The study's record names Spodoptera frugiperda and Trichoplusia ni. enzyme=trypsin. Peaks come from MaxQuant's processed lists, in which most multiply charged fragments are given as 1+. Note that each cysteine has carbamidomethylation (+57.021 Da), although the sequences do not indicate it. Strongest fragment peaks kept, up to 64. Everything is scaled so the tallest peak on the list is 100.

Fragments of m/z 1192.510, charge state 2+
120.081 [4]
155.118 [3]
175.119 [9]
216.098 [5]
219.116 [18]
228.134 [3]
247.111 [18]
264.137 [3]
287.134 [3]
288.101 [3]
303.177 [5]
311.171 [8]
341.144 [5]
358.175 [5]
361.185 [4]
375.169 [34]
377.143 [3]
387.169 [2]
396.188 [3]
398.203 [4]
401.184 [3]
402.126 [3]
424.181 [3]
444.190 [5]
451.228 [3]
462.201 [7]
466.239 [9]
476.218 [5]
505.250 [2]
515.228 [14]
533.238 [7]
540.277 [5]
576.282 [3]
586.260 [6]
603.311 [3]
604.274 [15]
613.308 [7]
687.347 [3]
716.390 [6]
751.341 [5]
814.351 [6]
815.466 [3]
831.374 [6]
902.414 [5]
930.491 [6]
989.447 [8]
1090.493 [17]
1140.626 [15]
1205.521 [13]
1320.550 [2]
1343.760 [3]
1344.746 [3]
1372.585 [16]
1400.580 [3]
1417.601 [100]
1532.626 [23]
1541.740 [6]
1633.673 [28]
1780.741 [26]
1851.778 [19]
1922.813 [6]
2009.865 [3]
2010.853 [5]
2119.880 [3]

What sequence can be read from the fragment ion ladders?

Charge 2+ and m/z 1192.510 put the neutral mass of the precursor at 2383.005 Da.

The y ladder begins at 19.018 (water plus a proton) and is read from the C-terminus:
y1 175.119: +156.101 = R
y2 303.177: +128.058 = Q
y3 466.239: +163.062 = Y
y4 613.308: +147.069 = F
y? 831.374: +218.066 = perhaps A + M(+15.99), or M + S (order unknown)
y? 902.414: +71.040 = A
y? 989.447: +87.033 = S
y? 1090.493: +101.046 = T
y? 1205.521: +115.028 = D
y? 1320.550: +115.029 = D
y? 1417.601: +97.051 = P
y? 1532.626: +115.025 = D
y? 1633.673: +101.047 = T
y? 1780.741: +147.068 = F
y? 1851.778: +71.037 = A
y? 1922.813: +71.035 = A
Taking the last y ion from MH+ leaves 461.20 = a stretch of undetermined residues

In the b series, reading runs from the N-terminus and begins at a proton (1.007):
b2 247.111: +246.104 = perhaps M(+15.99) + V (order unknown)
b3 375.169: +128.058 = Q
b4 462.201: +87.032 = S
b5 533.238: +71.037 = A
b6 604.274: +71.036 = A
b7 751.341: +147.067 = F

Putting the steps together: [246.104]QSAAFTDPDDTSA[218.066]FYQR. This is not a full sequence.

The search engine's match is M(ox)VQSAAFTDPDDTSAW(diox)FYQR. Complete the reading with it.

246.104 Da is M(ox)V, whose residues add up to 246.104.
218.066 Da is W(diox), whose residues add up to 218.069.
Total: 2383.006 Da calculated, 2383.005 Da from the precursor.

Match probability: 90%
Assigned peaks: imm. F = 120.081; y1 = 175.119; int QS = 216.098; a2 = 219.116; int VQ = 228.134; b2 = 247.111; int QSA = 287.134; y2 = 303.177; b3-64 = 311.171; b3 = 375.169; int SAW(diox) = 377.143; b4-64 = 398.203; b4-18 = 444.190; b4 = 462.201; y3 = 466.239; b5-18 = 515.228; b5 = 533.238; b6-64 = 540.277; a6 = 576.282; b6-18 = 586.260; b6 = 604.274; y4 = 613.308; b7-64 = 687.347; b7 = 751.341; y5-17 = 814.351; y5 = 831.374; y6 = 902.414; y7 = 989.447; y8 = 1090.493; y9 = 1205.521; y10 = 1320.550; y11-17 = 1400.580; y11 = 1417.601; y12 = 1532.626; y13 = 1633.673; y14 = 1780.741; y15 = 1851.778; y16 = 1922.813; y18-18 = 2119.880